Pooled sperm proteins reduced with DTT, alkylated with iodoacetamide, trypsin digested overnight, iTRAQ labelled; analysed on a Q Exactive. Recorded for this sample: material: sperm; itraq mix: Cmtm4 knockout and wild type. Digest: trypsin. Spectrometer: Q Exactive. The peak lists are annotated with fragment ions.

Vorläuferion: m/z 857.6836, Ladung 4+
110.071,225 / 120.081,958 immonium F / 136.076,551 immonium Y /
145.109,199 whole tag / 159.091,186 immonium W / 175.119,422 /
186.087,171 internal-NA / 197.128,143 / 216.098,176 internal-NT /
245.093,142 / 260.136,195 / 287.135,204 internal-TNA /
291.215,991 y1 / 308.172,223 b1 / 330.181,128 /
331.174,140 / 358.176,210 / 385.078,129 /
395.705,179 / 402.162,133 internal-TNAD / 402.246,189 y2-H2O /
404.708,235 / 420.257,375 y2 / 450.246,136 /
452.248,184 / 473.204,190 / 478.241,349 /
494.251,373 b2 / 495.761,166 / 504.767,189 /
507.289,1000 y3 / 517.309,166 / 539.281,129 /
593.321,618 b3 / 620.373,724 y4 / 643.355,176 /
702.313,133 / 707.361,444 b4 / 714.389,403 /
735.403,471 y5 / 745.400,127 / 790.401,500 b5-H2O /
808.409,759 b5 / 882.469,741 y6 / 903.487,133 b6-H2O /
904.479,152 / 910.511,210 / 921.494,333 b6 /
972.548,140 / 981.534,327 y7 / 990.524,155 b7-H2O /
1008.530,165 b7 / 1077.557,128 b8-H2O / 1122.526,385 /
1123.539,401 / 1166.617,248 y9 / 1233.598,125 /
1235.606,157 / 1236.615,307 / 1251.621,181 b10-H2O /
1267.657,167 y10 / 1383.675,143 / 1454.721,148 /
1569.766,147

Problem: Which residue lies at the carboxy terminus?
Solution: The residue is lysine (K).

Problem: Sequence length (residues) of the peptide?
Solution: Its length is 28 residues.

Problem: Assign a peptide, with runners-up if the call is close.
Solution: (+144.10)-YWVNTLSSSSLLTNADYTTGQVFDLSEK(+144.10) (confidence 0.99)

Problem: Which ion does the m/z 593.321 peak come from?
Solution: You are looking at b3 at m/z 593.321, which corresponds to the first 3 residues (YWV), charge 1+.

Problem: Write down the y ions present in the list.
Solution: y1, y2, y3, y4, y5, y6, y7, y9 and y10.